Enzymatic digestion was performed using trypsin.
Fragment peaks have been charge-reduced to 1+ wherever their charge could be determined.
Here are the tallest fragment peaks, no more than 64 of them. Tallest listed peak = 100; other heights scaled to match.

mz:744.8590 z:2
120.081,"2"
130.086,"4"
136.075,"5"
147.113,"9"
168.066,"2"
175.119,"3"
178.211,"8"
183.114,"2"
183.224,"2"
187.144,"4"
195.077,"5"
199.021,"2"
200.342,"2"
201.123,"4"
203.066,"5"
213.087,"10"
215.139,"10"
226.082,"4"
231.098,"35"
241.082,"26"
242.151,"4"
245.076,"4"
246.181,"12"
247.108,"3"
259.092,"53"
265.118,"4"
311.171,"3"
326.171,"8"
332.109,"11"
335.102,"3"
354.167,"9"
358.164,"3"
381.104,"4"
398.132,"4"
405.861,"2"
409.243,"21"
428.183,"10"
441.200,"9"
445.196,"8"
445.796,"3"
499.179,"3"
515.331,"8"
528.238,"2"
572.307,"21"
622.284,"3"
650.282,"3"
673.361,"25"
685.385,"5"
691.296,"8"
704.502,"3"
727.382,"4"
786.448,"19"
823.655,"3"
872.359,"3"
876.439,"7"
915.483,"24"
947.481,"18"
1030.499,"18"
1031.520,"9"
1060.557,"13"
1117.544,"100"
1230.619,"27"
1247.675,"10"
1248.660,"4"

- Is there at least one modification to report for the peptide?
  No, there is none to report.

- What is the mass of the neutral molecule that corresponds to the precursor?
  By the relation M = (m/z − 1.00728) × 2, M is 1487.703 Da.

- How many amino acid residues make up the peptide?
  The peptide has 12 residues.

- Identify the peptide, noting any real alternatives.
  EEISDEITYYVK
Confidence: 0.99

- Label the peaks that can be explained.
  1117.544: y9
259.092: b2
231.098: a2
1230.619: y10
241.082: b2-18
673.361: y5
915.483: y7
572.307: y4
409.243: y3
786.448: y6
1030.499: y8
246.181: y2
332.109: int SDE
215.139: int IT
428.183: int TYY
441.200: b4-18
147.113: y1
354.167: b3-18
445.196: int EISD
136.075: immonium Y
203.066: int SD
187.144: int IT-28
265.118: int TY
201.123: int IS
245.076: int DE
130.086: y1-17
247.108: int TY-18
358.164: int DEI
183.114: int IS-18

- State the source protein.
  Phospholipid-transporting ATPase (LOC113492942, A0A7E5VE08, Trichoplusia ni), residues 569 to 580.

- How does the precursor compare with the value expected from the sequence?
  Using the theoretical m/z of 744.8589, one obtains an error of +0.2 ppm.